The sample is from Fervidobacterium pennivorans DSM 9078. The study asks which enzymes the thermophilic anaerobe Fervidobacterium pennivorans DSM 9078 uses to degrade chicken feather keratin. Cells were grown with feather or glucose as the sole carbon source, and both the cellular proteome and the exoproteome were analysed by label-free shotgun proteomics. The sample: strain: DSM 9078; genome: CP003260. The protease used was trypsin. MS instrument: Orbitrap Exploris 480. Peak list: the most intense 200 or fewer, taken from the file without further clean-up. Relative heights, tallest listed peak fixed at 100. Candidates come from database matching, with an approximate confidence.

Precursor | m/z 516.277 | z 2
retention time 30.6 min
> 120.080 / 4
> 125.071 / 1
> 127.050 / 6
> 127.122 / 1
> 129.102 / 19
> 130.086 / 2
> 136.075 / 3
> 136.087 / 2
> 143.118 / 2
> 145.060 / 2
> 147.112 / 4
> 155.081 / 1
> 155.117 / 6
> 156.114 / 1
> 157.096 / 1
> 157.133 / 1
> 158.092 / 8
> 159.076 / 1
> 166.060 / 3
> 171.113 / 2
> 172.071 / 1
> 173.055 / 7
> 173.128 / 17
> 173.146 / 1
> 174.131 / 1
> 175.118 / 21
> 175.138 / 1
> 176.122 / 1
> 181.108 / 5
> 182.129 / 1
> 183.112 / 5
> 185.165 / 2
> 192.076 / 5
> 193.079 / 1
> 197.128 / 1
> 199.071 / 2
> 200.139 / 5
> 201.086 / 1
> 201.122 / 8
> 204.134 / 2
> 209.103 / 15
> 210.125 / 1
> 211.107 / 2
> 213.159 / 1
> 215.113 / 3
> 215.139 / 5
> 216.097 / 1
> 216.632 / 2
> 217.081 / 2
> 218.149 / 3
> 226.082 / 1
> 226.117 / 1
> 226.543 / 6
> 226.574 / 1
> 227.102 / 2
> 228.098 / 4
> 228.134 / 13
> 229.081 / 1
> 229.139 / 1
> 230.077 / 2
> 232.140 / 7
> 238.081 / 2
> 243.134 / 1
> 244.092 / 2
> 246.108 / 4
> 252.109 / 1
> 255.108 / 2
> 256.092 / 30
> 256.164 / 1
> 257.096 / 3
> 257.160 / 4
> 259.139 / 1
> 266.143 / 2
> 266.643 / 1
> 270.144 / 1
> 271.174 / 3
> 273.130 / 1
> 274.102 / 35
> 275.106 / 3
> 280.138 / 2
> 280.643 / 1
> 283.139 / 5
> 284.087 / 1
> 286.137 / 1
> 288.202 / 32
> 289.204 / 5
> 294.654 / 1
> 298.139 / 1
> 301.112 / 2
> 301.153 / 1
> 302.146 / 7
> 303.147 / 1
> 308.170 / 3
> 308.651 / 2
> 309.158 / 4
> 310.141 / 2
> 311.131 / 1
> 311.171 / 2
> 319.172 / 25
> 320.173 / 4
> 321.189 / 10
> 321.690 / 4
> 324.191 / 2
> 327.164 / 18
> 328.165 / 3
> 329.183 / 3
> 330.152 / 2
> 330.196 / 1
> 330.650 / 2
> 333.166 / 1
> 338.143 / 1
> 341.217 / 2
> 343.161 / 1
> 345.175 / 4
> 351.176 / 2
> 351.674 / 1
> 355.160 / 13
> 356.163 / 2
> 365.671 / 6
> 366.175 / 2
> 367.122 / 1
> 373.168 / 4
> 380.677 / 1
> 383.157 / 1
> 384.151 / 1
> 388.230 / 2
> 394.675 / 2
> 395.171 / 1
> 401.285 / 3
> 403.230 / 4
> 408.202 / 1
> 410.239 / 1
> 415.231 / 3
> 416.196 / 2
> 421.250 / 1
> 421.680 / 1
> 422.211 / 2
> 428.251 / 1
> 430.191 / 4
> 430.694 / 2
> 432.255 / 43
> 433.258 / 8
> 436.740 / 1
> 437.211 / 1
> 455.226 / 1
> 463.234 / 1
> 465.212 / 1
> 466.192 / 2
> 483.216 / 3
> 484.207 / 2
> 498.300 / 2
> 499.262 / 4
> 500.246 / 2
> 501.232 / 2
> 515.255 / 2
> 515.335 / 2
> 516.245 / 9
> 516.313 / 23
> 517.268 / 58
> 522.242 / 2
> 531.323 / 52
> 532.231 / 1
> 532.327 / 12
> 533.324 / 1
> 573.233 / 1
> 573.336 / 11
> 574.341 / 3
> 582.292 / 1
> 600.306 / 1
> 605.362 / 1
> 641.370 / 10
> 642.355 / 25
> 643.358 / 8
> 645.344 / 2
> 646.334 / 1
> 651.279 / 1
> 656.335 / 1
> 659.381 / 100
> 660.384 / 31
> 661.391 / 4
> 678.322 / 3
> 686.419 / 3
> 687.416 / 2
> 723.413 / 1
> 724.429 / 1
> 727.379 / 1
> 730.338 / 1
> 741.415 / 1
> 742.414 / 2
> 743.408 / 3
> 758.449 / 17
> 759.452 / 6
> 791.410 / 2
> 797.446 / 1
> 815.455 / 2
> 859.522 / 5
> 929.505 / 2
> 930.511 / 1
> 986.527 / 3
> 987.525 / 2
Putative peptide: GDTVQVISGR
Confidence: almost certain
Close rivals: none in contention
Modified residues: none
Elemental formula: C42H74N14O16
Explained intensity: 57%
Bonds covered: 8 of 9
Protein: Large ribosomal subunit protein uL24 (rplX, H9UD86)
Residues: 8-17
Measured neutral mass: 1030.539 Da
Order not fixed by the main ion series: G1-D2
Marked peaks:
145.060  a2+
158.092  y1-NH3+
173.055  b2+
173.128  int(TV-CO)
174.131  int(TV-CO) 13C
175.118  y1+
176.122  y1+ 13C
183.112  int(TV-H2O)
185.165  int(VI-CO)
199.071  int(DT-H2O)
200.139  int(VQ-CO)
201.122  int(TV)
213.159  int(VI)
215.113  y2-NH3+
217.081  int(DT)
228.134  int(VQ)
229.139  int(VQ) 13C
232.140  y2+
246.108  a3+
256.092  b3-H2O+
257.096  b3-H2O+ 13C
257.160  y5-H2O++
274.102  b3+
275.106  b3+ 13C
302.146  y3-NH3+
303.147  y3-NH3+ 13C
311.171  int(TVQ-H2O)
319.172  y3+
320.173  y3+ 13C
321.189  y6-H2O++
321.690  y6-H2O++ 13C
329.183  int(TVQ)
330.196  y6++
341.217  int(QVI)
345.175  a4+
355.160  b4-H2O+
356.163  b4-H2O+ 13C
373.168  b4+
415.231  y4-NH3+
421.250  y8-H2O++
428.251  int(TVQV)
432.255  y4+
433.258  y4+ 13C
483.216  b5-H2O+
484.207  b5-NH3+
501.232  b5+
531.323  y5+
532.327  y5+ 13C
582.292  b6-H2O+
641.370  y6-H2O+
642.355  y6-NH3+
643.358  y6-NH3+ 13C
659.381  y6+
660.384  y6+ 13C
661.391  y6+ 13C2
758.449  y7+
759.452  y7+ 13C